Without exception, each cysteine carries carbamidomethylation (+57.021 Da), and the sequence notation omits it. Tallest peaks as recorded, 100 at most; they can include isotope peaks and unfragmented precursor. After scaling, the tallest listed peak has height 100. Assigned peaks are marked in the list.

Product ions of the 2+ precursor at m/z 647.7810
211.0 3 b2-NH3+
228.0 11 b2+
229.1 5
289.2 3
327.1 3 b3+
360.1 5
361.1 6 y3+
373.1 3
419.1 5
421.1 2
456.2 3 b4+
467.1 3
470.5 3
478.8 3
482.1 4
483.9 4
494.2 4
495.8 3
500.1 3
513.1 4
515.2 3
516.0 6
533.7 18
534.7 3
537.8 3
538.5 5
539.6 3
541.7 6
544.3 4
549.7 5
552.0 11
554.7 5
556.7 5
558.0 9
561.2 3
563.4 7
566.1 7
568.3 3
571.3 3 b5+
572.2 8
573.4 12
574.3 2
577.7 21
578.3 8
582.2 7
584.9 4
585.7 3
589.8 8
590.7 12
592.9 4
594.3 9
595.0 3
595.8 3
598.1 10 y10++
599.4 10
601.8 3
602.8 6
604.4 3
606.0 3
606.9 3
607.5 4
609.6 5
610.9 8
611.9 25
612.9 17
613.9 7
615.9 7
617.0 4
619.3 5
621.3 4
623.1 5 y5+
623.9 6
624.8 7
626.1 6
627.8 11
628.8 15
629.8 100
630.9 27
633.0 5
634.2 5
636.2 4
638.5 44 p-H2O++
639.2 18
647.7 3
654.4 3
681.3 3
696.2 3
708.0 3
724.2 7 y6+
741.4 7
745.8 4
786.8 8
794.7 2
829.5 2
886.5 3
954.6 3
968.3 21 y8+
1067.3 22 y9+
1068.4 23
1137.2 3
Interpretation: VQVEDTDM(ox)EGR
Chance of being right: 98%
Modified residues: oxidation on M8
Formula: C50H83N15O23S
Calculated mass: 1293.5507 Da
Precursor error: -2.5 ppm
Matched intensity: 18%
Bonds covered: 7 of 10
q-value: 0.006
Protein match: Cytosol aminopeptidase (A0A220K8P1)
Position in protein: 287-297
Measured neutral mass: 1293.547 Da

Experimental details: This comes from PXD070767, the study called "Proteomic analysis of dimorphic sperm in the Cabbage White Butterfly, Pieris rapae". Taxon: Pieris rapae rapae. Sample details: health: wild-caught adult male. Digestion was done with trypsin. The instrument was Orbitrap Fusion Lumos, and the fragmentation method was CID. The fragment scans are low resolution (about ±0.5 m/z).